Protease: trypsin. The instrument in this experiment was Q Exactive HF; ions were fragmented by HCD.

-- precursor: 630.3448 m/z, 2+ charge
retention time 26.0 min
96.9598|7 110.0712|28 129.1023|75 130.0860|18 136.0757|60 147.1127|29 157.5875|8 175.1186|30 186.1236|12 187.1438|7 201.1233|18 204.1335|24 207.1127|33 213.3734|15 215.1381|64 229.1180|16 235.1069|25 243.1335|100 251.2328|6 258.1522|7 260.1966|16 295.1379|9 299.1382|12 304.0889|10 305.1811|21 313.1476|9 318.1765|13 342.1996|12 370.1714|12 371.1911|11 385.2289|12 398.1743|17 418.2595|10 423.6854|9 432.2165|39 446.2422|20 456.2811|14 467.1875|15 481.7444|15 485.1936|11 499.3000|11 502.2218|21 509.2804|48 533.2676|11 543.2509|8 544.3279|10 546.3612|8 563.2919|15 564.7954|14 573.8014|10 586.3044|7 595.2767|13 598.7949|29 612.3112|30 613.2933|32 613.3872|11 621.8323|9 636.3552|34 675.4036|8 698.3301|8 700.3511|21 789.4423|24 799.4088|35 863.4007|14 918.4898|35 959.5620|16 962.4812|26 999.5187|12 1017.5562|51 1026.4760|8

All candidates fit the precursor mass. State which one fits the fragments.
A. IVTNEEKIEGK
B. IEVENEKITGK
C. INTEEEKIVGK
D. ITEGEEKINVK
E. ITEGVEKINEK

B, i.e. IEVENEKITGK.

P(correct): 99%
Fragment ions: 243.1335 (b2) | 129.1023 (y1-H2O) | 215.1381 (a2) | 1017.5562 (y9) | 509.2804 (y9++) | 918.4898 (y8) | 147.1127 (y1) | 204.1335 (y2) | 789.4423 (y7) | 305.1811 (y3) | 130.0860 (y1-NH3) | 564.7954 (y10-H2O++) | 342.1996 (b3) | 186.1236 (y2-H2O) | 573.8014 (y10++) | 418.2595 (y4) | 621.8323 (precursor-NH3++) | 546.3612 (y5) | 675.4036 (y6)